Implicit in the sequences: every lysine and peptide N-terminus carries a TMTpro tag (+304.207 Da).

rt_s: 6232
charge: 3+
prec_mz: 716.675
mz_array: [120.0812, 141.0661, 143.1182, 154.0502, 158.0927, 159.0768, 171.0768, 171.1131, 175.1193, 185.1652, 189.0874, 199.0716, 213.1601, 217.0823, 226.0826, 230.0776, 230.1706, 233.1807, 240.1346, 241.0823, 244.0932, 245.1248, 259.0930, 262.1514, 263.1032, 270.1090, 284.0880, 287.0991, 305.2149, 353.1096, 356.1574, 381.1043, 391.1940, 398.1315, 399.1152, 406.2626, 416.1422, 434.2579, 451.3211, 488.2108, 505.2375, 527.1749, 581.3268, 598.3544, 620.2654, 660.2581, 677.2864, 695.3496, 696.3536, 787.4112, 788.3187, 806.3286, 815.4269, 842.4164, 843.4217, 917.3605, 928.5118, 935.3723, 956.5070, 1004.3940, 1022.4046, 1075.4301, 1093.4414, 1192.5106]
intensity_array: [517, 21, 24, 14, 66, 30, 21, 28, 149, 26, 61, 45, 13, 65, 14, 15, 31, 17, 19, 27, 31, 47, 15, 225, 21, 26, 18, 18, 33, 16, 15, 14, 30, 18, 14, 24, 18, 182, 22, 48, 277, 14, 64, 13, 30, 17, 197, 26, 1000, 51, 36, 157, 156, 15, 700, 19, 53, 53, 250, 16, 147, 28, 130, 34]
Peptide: EFDFLVASEEGDNESR
Chance of being right: 99%
Modified residues: only the fixed ones | Molecular formula: C86[13C]7H139N21[15N]2O35 | Monoisotopic mass: 2146.9979 Da | Matched intensity: 93% | Bond coverage: 15 of 15 | Neutral mass: 2147.003 Da | Order not shown by the fragments: none
Identified fragments:
| m/z | ion |
|---|---|
| 696.3536 | b3 |
| 843.4217 | b4 |
| 120.0812 | imm. F |
| 505.2375 | y4 |
| 956.5070 | b5 |
| 262.1514 | y2 |
| 677.2864 | y6 |
| 434.2579 | b1 |
| 806.3286 | y7 |
| 815.4269 | a4 |
| 175.1193 | y1 |
| 1022.4046 | y9 |
| 1093.4414 | y10 |
| 158.0927 | y1-NH3 |
| 217.0823 | int SE |
| 581.3268 | b2 |
| 189.0874 | int SE-CO |
| 928.5118 | a5 |
| 935.3723 | y8 |
| 488.2108 | y4-NH3 |
| 245.1248 | y2-NH3 |
| 199.0716 | int SE-H2O |
| 788.3187 | y7-H2O |
| 1192.5106 | y11 |
| 305.2149 | tag ion |
| 244.0932 | int NE |
| 391.1940 | y3 |
| 159.0768 | int AS |
| 620.2654 | y5 |
| 171.1131 | int VA |
| 1075.4301 | y10-H2O |
| 241.0823 | int EE-H2O |
| 185.1652 | int LV-CO |
| 406.2626 | a1 |
| 143.1182 | int VA-CO |
| 263.1032 | int FD |
| 141.0661 | int AS-H2O |
| 917.3605 | y8-H2O |
| 416.1422 | int EGDN |
| 287.0991 | int GDN |
| 660.2581 | y6-NH3 |
| 1004.3940 | y9-H2O |
| 259.0930 | int EE |
| 230.0776 | int DN |
| 226.0826 | int NE-H2O |
| 213.1601 | int LV |

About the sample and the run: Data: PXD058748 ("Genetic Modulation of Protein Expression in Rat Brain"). Biological source: Rattus norvegicus. Recorded for this sample: material: whole brain. Peptides were produced with trypsin as the protease. Fragmentation: HCD; instrument: Orbitrap Fusion.